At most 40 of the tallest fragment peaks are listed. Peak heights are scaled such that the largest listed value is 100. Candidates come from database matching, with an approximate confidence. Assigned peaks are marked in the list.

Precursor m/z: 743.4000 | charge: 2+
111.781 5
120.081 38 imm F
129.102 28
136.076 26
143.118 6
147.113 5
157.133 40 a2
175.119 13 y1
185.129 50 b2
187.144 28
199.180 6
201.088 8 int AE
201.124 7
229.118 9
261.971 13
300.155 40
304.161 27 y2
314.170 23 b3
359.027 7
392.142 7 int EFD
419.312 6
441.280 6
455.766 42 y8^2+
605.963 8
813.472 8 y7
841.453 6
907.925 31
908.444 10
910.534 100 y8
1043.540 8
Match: IAEFDPPSVLLER
Confidence: confident
Mods: none | Error: -1.4 ppm | Matched intensity: 58% | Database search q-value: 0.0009 | Measured neutral mass: 1484.785 Da

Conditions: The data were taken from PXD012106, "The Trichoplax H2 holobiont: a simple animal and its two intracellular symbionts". The biological material was derived from Trichoplax sp. H2. Enzyme: trypsin. MS2 spectra: HCD, acquired on Q Exactive.